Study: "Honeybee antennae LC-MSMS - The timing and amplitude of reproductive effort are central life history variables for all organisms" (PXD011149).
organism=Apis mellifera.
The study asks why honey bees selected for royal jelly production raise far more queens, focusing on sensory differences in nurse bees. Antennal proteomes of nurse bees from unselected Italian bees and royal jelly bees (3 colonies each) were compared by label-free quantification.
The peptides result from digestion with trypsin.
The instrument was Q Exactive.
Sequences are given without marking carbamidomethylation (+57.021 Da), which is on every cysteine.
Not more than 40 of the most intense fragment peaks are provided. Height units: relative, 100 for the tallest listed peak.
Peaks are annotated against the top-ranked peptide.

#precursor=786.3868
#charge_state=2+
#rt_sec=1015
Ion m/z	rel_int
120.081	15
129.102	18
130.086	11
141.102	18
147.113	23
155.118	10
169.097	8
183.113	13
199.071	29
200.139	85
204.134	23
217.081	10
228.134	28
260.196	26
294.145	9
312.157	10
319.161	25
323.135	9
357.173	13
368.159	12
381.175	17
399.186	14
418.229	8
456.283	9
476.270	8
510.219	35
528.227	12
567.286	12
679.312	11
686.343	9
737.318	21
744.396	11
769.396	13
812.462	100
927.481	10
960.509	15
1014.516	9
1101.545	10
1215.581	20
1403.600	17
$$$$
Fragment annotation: 129.102 = y1-H2O | 130.086 = y1-NH3 | 147.113 = y1 | 200.139 = a2 | 228.134 = b2 | 357.173 = b3 | 456.283 = y4-NH3 | 567.286 = internal PNQNL | 812.462 = y7 | 927.481 = y8 | 1014.516 = y9 | 1101.545 = y10 | 1215.581 = y11
ID: NIENSSDPNQNLVK (confidence 99%)
Modified residues: none
Share of listed intensity explained: 46%
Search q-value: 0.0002
Protein match: DmX-like protein 2 isoform X1 (LOC725436, A0A7M7L5G1)
Protein positions: 690-703
Species: Apis mellifera
Precursor neutral mass: 1570.759 Da
Order not fixed by the main ion series: N1-I2, P8-V13